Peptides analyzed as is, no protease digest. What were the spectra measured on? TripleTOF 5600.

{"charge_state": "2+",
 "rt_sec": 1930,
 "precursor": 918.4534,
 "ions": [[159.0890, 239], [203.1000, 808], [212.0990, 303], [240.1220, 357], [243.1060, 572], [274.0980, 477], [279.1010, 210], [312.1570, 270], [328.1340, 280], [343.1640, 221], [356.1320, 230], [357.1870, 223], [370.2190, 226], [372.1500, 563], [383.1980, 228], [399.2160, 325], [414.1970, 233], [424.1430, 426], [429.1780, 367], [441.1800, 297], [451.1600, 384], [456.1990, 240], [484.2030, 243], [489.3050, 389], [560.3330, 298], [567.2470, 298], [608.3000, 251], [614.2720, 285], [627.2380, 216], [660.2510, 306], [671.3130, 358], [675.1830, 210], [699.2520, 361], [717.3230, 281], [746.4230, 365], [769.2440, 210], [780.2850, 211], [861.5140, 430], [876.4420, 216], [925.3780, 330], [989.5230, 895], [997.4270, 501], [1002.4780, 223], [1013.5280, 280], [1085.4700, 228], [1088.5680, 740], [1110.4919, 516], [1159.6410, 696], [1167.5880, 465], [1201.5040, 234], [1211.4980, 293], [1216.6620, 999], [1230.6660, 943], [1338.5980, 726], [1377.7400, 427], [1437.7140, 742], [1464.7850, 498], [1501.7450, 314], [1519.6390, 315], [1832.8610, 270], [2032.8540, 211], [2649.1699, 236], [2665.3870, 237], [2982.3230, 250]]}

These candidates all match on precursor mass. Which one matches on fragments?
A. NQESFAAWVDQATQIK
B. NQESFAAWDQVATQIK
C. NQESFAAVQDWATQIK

Option C. Matches among the b and y ions: 9 for A, 9 for B and 11 for C.

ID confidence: 0.99
Identified fragments: 489.3050 (y4), 560.3330 (y5), 746.4230 (y6), 989.5230 (y8), 1088.5680 (y9), 1159.6410 (y10), 1230.6660 (y11), 1377.7400 (y12), 1464.7850 (y13), 243.1060 (b2), 372.1500 (b3), 441.1800 (b4-H2O), 660.2510 (b6-NH3), 343.1640 (int(VQD)), 414.1970 (int(AVQD)), 159.0890 (Imm-W)